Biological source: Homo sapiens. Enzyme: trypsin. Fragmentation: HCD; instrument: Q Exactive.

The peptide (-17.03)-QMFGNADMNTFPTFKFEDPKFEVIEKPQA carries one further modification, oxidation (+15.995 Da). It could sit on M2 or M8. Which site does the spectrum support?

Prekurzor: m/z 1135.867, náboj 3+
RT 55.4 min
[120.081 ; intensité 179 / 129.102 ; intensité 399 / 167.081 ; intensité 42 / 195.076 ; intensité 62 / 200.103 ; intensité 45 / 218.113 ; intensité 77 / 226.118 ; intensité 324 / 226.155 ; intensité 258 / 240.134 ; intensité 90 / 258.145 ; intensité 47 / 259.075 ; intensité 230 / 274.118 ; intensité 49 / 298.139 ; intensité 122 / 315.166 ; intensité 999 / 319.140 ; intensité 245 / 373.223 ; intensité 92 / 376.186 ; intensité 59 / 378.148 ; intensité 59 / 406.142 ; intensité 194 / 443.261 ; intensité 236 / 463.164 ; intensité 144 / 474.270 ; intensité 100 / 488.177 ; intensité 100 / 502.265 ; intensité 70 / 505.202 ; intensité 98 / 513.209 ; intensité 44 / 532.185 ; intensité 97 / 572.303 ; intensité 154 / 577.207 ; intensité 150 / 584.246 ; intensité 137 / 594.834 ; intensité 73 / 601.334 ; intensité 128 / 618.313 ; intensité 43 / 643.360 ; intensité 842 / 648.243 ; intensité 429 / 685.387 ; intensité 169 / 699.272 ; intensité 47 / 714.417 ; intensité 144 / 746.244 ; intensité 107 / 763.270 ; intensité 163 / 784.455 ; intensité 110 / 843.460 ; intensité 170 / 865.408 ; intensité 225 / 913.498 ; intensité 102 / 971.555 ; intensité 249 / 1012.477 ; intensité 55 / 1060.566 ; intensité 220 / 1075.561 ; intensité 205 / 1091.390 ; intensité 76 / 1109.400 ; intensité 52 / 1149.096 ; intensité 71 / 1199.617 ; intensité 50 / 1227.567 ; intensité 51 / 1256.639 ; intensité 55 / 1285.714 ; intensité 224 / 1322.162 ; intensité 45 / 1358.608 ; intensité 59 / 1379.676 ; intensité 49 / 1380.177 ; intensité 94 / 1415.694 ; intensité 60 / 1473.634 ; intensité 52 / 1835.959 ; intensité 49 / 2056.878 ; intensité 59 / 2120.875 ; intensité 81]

Ion evidence (b2 at 259.075, b3 at 406.142 and b6 at 648.243) fits M2, not M8. M2 carries the modification: (-17.03)-QM(+15.99)FGNADMNTFPTFKFEDPKFEVIEKPQA.

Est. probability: 0.99
Interpreted peaks: 218.11 is y2; 315.17 is y3; 443.26 is y4; 572.30 is y5; 685.39 is y6; 784.46 is y7; 913.50 is y8; 1060.57 is y9; 594.83 is y10++; 1285.71 is y11; 643.36 is y11++; 1075.56 is y18++; 1149.10 is y19++; 1199.62 is y20++; 1256.64 is y21++; 1322.16 is y22++; 1379.68 is y23++; 259.08 is b2; 406.14 is b3; 463.16 is b4; 577.21 is b5; 648.24 is b6; 763.27 is b7; 1109.40 is b10; 2120.88 is b18; 200.10 is y2-H2O; 298.14 is y3-NH3; 195.08 is b2-CH4SO; 513.21 is b5-CH4SO; 584.25 is b6-CH4SO; 699.27 is b7-CH4SO; 746.24 is b7-NH3; 1091.39 is b10-H2O; 2056.88 is b18-CH4SO; 378.15 is a3; 226.12 is int. PQ; 226.16 is int. PK; 240.13 is int. EK-H2O; 258.15 is int. EK; 319.14 is int. FGN; 373.22 is int. PKF; 376.19 is int. FEV; 474.27 is int. PTFK; 502.27 is int. PKFE; 601.33 is int. PKFEV; 714.42 is int. PKFEVI; 120.08 is Imm-F; 1380.18 is y23++ isotope